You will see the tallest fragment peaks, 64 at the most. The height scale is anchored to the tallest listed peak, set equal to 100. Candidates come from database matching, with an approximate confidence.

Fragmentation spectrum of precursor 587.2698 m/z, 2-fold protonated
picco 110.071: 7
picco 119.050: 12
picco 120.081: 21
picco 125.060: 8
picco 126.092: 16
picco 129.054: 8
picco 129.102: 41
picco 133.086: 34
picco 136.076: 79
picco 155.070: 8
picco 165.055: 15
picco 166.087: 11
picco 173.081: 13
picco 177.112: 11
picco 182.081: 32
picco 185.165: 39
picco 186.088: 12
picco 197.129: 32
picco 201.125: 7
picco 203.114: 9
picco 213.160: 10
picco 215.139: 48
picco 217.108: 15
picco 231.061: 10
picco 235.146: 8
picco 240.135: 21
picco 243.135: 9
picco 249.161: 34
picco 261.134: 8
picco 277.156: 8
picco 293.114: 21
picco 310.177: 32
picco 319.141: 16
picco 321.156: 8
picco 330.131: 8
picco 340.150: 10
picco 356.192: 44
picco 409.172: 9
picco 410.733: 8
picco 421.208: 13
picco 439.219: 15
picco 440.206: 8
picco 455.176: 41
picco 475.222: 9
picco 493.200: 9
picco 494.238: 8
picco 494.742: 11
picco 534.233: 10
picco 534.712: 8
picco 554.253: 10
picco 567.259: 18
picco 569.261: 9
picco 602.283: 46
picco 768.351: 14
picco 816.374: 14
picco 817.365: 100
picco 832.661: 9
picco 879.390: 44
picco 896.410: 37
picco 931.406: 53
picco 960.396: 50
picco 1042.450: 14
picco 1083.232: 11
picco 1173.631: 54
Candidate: EIDDVYEKY
Estimated confidence: firm, 99%
Alternatives: n/a
Formula: C53H76N10O20 | Calculated mass: 1172.5237 Da | Precursor mass error: +1.1 ppm | Backbone bonds with an ion: 6 of 8 | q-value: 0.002 | Source protein: Inhibitor of growth protein 2 (ING2, Q9H160) | Protein positions: 62-70 | Organism: Homo sapiens | Measured neutral mass: 1172.525 Da | Residues the ladder does not order: E1-I2, D4-V5
Identified fragments: 182.08 (y1), 310.18 (y2), 439.22 (y3), 602.28 (y4), 816.37 (y6), 931.41 (y7), 243.14 (b2), 421.21 (y3-18), 340.15 (b3-18), 455.18 (b4-18), 215.14 (a2), 330.13 (int(DDV)), 136.08 (imm Y)

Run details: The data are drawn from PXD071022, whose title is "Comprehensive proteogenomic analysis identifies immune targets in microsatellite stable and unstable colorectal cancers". Sample organism: Homo sapiens. Sample details: material: primary tumor tissue (colon); clinical group: colorectal adenocarcinoma; extract: HLA class I peptides (W6/32 immunoprecipitation). Data were acquired on peptides that had not been treated with a protease. The peptides were measured on Orbitrap Ascend.